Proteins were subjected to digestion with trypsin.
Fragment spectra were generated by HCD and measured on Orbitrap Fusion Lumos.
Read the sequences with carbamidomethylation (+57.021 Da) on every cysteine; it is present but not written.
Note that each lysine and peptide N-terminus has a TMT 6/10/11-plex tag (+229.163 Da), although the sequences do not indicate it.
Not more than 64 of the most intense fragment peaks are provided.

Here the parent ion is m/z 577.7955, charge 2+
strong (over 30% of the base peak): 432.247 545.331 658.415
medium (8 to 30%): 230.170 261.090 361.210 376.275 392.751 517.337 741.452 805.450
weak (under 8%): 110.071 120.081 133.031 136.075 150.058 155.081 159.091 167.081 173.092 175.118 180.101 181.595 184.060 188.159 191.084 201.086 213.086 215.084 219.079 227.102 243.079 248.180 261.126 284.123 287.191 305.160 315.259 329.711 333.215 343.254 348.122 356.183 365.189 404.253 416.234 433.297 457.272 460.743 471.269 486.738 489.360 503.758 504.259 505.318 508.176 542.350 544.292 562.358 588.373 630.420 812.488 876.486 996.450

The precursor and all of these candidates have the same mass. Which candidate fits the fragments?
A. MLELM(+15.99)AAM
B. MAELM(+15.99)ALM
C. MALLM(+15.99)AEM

Answer C: MALLM(+15.99)AEM.

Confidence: 99%
Ion assignments: y(1) 150.058, b(1) 361.210, b(2) 432.247, b(3) 545.331, b(4) 658.415, b(5) 805.450, b(6) 876.486, y(2)-H2O 261.090, b(5)-CH4SO 741.452, b(6)-CH4SO 812.488, a(1) 333.215, a(2) 404.253, a(3) 517.337, a(4) 630.420, internal AE-CO 173.092, internal M(+15.99)A-CO 191.084, internal AE 201.086, internal M(+15.99)A 219.079, internal LM(+15.99) 261.126, internal M(+15.99)AE 348.122, tag ion 230.170